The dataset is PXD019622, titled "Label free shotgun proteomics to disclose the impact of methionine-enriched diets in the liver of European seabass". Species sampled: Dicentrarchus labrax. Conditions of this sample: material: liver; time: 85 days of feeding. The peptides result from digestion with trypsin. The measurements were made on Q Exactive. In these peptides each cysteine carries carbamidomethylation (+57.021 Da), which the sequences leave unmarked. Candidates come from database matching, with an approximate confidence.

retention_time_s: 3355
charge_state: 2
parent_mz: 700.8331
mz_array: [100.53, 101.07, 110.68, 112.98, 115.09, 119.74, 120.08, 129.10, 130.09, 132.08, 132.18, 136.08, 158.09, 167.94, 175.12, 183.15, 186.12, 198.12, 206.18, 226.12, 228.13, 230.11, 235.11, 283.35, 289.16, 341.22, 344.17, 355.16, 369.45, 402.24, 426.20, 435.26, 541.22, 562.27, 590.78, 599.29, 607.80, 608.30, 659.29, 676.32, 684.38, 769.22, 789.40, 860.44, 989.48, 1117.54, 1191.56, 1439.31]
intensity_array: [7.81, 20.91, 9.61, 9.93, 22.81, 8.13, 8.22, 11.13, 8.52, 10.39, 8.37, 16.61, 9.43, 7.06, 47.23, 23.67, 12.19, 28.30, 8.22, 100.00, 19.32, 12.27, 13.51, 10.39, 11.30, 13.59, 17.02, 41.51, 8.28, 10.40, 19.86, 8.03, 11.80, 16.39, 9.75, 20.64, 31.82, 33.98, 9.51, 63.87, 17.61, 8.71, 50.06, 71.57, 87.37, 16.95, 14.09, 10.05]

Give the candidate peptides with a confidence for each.
ADPQEAINCLNR (99%)

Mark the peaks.
175.12  y1
289.16  y2
562.27  y4
676.32  y5
789.40  y6
860.44  y7
989.48  y8
1117.54  y9
607.80  y10++
541.22  b5
158.09  y1-NH3
659.29  y5-NH3
599.29  y10-NH3++
198.12  int(PQ-CO)
226.12  int(PQ)
228.13  int(IN)
355.16  int(PQE)
426.20  int(PQEA)
101.07  immonium Q
608.30  y10++ 13C

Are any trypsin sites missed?
Zero.